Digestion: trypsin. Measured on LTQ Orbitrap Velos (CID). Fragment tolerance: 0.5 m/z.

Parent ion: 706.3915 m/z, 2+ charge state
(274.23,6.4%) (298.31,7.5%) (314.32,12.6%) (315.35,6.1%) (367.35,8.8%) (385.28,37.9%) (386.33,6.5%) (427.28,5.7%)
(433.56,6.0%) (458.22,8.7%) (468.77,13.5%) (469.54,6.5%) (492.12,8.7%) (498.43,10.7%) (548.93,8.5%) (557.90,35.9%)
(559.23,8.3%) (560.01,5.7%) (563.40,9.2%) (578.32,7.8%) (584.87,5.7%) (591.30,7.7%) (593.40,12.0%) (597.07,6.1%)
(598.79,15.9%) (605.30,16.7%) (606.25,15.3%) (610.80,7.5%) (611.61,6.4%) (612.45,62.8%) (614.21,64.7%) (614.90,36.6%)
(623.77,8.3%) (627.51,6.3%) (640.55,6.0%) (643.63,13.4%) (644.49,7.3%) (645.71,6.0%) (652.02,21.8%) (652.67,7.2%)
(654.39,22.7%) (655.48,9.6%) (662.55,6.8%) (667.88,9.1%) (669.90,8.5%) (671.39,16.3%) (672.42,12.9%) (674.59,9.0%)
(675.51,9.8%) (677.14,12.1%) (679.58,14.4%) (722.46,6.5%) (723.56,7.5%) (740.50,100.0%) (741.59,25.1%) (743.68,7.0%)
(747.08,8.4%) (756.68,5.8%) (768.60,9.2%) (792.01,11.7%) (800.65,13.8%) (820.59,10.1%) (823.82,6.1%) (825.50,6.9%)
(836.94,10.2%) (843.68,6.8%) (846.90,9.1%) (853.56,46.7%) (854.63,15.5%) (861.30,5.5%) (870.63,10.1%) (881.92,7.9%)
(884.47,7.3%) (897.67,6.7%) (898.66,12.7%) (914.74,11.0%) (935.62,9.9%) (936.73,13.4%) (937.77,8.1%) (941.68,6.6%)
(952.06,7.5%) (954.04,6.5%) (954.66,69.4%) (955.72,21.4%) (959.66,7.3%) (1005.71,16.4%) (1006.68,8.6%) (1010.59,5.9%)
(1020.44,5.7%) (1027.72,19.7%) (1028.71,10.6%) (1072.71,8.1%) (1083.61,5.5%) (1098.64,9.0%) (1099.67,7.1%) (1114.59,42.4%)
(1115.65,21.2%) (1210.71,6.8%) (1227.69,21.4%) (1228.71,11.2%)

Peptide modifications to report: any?
Yes, list carbamidomethylation on C4 and a heavy SILAC label on R12.

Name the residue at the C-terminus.
Arginine, i.e. R.

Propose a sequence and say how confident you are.
AILC(cam)TIQNLAER(+10)
Match confidence: high, 99%

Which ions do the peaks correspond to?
[(298.31, "b3"), (314.32, "y2"), (385.28, "y3"), (386.33, "y3 13C"), (458.22, "b4"), (498.43, "y4"), (557.90, "y9++"), (612.45, "y5"), (614.21, "y10++"), (654.39, "b6-H2O"), (655.48, "b6-H2O 13C"), (722.46, "y6-H2O"), (740.50, "y6"), (741.59, "y6 13C"), (800.65, "b7"), (853.56, "y7"), (854.63, "y7 13C"), (954.66, "y8"), (955.72, "y8 13C"), (1010.59, "b9-NH3"), (1027.72, "b9"), (1028.71, "b9 13C"), (1098.64, "b10"), (1099.67, "b10 13C"), (1114.59, "y9"), (1115.65, "y9 13C"), (1227.69, "y10 or b11")]

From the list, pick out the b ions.
b3, b4, b7, b9 and b10.

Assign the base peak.
mz=740.50; ion=y6; description=the last 6 residues (QNLAER), charge 1+